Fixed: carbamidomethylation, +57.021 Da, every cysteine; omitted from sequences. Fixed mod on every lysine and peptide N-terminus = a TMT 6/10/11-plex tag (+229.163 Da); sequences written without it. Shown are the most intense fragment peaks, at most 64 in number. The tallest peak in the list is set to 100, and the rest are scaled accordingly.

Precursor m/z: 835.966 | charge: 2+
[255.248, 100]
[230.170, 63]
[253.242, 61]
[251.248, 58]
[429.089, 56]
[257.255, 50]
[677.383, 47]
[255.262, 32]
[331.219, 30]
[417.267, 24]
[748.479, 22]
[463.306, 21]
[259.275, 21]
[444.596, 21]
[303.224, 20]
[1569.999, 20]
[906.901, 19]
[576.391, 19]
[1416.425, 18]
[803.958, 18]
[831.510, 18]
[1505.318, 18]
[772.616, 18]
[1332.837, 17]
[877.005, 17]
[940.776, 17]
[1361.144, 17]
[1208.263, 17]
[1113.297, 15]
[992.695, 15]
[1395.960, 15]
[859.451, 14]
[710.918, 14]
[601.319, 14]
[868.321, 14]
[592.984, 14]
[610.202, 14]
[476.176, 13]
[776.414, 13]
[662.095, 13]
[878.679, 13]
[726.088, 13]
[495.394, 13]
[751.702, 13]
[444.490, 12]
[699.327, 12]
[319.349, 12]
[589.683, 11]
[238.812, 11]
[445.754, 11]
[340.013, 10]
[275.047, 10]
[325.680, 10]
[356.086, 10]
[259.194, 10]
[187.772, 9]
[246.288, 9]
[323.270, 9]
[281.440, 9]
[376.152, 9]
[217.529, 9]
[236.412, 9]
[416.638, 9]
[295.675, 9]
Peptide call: TNPYAM(ox)ATISK, probability 0.90
Chemical formula: C68[13C]8H125N15[15N]2O22S
Bonds covered: 5 of 10
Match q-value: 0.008
Protein: phosphoenolpyruvate carboxykinase (GTP) (A0A3Q2FEZ2)
Location: 352-362
Protein's organism: Cyprinodon variegatus
Annotated peaks: 230.17 whole tag, 303.22 a1, 331.22 b1, 417.27 a2, 463.31 y2, 576.39 y3, 748.48 y5, 776.41 b5, 831.51 y6-CH4SO, 859.45 b6-CH4SO

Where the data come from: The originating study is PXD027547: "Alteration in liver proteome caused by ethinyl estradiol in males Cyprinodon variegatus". Species: Cyprinodon variegatus. Sample conditions: run type: fraction series; material: liver; sex: male; TMT mix: 5 ethinyl estradiol 100 ng/L pools and 5 solvent control (DMSO) pools; time: 7 days exposure. Protein digestion was performed with trypsin. For these measurements the instrument was LTQ Orbitrap Elite.